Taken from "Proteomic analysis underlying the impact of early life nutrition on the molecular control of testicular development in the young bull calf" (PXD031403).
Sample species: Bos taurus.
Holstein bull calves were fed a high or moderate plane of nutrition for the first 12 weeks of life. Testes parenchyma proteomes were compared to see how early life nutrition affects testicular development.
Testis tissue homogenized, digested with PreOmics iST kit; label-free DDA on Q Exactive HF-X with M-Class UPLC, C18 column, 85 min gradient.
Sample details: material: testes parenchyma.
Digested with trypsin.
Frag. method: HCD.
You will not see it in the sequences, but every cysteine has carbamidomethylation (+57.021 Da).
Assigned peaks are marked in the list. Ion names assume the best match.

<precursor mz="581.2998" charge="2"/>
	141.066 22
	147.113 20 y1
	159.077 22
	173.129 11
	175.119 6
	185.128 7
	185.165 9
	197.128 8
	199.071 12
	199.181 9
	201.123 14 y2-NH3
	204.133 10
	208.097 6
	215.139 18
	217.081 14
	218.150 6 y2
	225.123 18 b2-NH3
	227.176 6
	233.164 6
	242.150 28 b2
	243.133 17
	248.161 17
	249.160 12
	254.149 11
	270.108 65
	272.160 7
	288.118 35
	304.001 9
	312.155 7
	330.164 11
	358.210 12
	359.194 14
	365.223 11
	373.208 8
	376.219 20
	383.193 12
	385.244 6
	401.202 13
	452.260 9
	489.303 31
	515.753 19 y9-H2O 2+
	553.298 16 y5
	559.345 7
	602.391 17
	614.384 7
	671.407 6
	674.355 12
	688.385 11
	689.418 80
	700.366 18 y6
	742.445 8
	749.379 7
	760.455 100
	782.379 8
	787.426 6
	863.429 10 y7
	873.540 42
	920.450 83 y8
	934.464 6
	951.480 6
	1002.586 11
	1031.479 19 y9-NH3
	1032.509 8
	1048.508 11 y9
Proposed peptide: IQGYFTSFAK
Match confidence: 99%
Modified residues: none; Theoretical neutral mass: 1160.5866 Da; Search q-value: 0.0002; Source protein: E3 ubiquitin-protein ligase RNF213 (LOC509283, A0A3Q1LV49); Position in protein: 2969-2978; Observed mass: 1160.585 Da; Stretches of unproven order: T6-F8
Probably mixed in: ASELASLIQTK [z=2] - b2 = 159.08, y2 = 248.16, b3 = 288.12, y3 = 376.22, b4 = 401.20, y4 = 489.30, y5 = 602.39, y6 = 689.42, y7 = 760.46, y8 = 873.54, y9 = 1002.59